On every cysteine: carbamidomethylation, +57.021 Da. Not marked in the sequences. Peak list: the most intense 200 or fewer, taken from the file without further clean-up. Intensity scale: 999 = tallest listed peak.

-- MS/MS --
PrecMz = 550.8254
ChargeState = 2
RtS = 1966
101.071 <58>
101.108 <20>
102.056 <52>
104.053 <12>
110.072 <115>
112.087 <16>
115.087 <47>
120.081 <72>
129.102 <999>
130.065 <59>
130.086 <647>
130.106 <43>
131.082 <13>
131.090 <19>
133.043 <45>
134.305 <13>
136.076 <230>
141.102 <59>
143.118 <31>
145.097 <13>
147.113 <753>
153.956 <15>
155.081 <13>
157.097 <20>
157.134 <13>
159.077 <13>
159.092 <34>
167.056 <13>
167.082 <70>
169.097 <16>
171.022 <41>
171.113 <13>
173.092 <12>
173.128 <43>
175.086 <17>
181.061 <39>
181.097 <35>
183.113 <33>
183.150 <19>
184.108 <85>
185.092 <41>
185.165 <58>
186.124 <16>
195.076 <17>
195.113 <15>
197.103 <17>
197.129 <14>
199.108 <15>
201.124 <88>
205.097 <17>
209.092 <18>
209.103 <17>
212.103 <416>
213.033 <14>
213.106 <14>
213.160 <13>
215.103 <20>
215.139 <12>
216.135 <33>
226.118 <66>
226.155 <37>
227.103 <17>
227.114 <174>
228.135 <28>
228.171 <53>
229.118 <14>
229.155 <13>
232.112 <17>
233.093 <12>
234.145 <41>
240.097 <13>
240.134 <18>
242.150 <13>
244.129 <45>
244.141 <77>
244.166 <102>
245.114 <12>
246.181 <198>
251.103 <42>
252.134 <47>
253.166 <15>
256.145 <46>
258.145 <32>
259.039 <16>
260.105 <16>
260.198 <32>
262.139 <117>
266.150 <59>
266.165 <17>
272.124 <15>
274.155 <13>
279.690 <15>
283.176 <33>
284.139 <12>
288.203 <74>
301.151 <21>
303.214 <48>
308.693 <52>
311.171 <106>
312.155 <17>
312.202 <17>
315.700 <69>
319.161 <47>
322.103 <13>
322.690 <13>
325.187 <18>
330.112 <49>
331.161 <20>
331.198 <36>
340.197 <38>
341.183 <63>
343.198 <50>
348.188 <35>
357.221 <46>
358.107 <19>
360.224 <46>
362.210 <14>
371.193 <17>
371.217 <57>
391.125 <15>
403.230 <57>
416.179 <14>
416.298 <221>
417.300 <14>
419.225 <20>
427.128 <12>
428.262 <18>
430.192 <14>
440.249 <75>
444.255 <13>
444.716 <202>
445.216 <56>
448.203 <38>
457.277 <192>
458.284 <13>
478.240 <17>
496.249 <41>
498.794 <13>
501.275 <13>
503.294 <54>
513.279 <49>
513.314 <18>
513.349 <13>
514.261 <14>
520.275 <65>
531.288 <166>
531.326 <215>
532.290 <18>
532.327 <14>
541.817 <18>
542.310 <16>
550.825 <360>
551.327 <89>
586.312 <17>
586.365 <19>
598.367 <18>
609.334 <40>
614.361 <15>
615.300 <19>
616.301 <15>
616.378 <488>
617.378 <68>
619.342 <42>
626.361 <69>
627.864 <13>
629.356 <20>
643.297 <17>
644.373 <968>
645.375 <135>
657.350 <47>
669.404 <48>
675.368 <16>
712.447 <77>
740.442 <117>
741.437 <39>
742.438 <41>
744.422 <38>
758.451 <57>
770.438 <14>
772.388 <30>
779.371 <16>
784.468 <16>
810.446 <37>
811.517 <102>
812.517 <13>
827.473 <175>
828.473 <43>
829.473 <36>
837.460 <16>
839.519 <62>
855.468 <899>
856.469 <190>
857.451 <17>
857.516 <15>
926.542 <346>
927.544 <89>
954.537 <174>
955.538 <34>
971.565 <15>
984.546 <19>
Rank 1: SRISSLPNVK (prob. 99%)
Modified residues: none; Formula: C47H85N15O15; Precursor error: +1.2 ppm; Matched intensity: 64%; Cleavages seen: 8 of 9; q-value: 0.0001; Stretches of unproven order: S1-R2
What each peak is: y_1-H2O at 129.102, b_6 at 644.373, b_8 at 855.468, y_1 at 147.113, y_1-NH3 at 130.086, a_6 at 616.378, int(PN) at 212.103, parent²⁺ at 550.825, a_9 at 926.542, y_2 at 246.181, y_4 at 457.277, b_8 isotope at 856.469, a_8 at 827.473, b_9 at 954.537, b_2-NH3 at 227.114, b_5 at 531.288, b_6 isotope at 645.375, int(PNV) at 311.171, parent²⁺ isotope at 551.327, a_9 isotope at 927.544, int(IS) at 201.124, int(PN-CO) at 184.108, b_2 at 244.141, y_4-NH3 at 440.249, b_6-H2O at 626.361, a_6 isotope at 617.378, b_5²⁺ at 266.150, b_7²⁺ at 371.217, a_5 at 503.294, y_2-H2O at 228.171, y_3-NH3 at 343.198, b_5-H2O at 513.279, b_3 at 357.221, y_3 at 360.224, int(IS-CO) at 173.128, a_8 isotope at 828.473, y_1-H2O isotope at 130.106, y_7 at 744.422, b_3-NH3 at 340.197, a_8 2nd isotope at 829.473, b_9 isotope at 955.538, int(IS-H2O) at 183.113, Imm-K at 101.108, y_1-NH3 isotope at 131.090, b_5 isotope at 532.290, int(LPN) at 325.187, parent-H2O²⁺ at 541.817, parent-NH3²⁺ at 542.310, Imm-R-NH3 at 112.087, b_8-H2O at 837.460, y_8 at 857.516, int(PN) isotope at 213.106, b_5-NH3 at 514.261, b_7-H2O²⁺ at 362.210, y_2-NH3 at 229.155, y_4 isotope at 458.284, b_4 at 444.255, y_9-NH3²⁺ at 498.794, b_6²⁺ at 322.690

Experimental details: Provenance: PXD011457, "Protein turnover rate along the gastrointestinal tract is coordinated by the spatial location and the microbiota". This sample is of Mus musculus origin. The study measures protein turnover and expression of intestinal epithelial cell proteins in mice by in vivo stable isotope labelling over time. Five intestinal segments are compared, and germ-free mice are compared with conventionally raised mice. Recorded for this sample: fraction: SAX fraction pH 11. Protein digestion was performed with trypsin. Which fragmentation method? HCD.